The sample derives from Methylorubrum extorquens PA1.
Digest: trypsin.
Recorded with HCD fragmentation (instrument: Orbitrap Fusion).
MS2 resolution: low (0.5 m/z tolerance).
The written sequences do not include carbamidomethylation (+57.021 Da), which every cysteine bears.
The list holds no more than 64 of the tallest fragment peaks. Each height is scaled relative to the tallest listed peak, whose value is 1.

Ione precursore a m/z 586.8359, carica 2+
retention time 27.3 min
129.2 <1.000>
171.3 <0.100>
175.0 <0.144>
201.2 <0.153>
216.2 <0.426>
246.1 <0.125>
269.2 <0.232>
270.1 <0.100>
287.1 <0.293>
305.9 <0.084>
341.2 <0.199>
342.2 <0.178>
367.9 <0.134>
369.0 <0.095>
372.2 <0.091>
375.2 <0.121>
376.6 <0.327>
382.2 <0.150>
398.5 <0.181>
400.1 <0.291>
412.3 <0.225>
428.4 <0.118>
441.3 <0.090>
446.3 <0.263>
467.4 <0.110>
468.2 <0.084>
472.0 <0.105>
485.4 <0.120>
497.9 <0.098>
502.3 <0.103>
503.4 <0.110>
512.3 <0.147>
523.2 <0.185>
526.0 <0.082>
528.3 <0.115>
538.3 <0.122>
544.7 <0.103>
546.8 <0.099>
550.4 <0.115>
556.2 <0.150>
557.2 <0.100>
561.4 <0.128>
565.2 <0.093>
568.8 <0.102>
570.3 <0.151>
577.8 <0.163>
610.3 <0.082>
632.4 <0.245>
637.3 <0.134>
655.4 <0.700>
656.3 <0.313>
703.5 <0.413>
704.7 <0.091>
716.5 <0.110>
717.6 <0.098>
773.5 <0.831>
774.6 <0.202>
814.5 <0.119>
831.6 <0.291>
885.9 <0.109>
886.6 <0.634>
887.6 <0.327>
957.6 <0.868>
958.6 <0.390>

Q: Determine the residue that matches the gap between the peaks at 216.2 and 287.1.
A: Observed 70.9, residue mass 71.0, matched to alanine (A).

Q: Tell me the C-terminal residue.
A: Arginine, symbol R.

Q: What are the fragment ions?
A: 175.0 = y1; 716.5 = y6; 773.5 = y7; 886.6 = y8; 957.6 = y9; 216.2 = b2; 287.1 = b3; 570.3 = y5-NH3; 269.2 = b3-H2O; 382.2 = b4-H2O; 372.2 = a4; 577.8 = parent-H2O++; 774.6 = y7 M+1; 887.6 = y8 M+1; 958.6 = y9 M+1

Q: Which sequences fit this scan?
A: SKALGEAEVLR
Conf.: firm, 99%

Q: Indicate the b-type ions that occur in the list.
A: b2 and b3.

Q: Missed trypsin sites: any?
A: Number missed: 1, directly after K2.